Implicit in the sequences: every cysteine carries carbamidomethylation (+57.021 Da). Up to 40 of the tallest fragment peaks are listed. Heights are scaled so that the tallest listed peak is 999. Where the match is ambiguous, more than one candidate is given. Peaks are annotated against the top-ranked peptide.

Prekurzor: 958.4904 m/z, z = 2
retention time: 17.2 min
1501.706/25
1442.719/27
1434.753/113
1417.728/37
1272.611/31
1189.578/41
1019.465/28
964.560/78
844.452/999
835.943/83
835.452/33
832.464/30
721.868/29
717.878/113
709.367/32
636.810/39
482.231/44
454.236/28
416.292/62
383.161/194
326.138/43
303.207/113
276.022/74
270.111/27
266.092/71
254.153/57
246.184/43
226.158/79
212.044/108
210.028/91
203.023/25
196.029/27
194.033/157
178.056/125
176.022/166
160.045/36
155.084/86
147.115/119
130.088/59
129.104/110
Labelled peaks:
147.115 → y1 +K
246.184 → y2 +V
303.207 → y3 +G
416.292 → y4 +L
832.464 → y9
1434.753 → y14
717.878 → y14^2
844.452 → y17^2 +PGV
326.138 → b3 +[+42.0106]-ADP
383.161 → b4 +G
482.231 → b5 +V
129.104 → y1-H2O
130.088 → y1-NH3
1417.728 → y14-NH3
709.367 → y14-NH3^2
835.452 → y17-H2O^2
835.943 → y17-NH3^2
454.236 → a5
155.084 → PG internal
254.153 → PGV internal
270.111 → DPG internal
Putative peptide: [+42.0106]-ADPGVPGRYESGTGNLGVK (probable, 90%)
Precursor error: +11.8 ppm | Intensity explained: 66% | Source protein: Uncharacterized protein C1orf50 homolog (Q5EBG8) | Protein positions: 2-20 | Organism: Mus musculus | Measured neutral mass: 1914.966 Da

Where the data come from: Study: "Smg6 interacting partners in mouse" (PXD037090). Sample: Mus musculus. Sample details: material: testis lysate; treatment: immunoprecipitation with anti-SMG7. Cleavage enzyme: trypsin. Run on LTQ Orbitrap Elite, fragmented with HCD.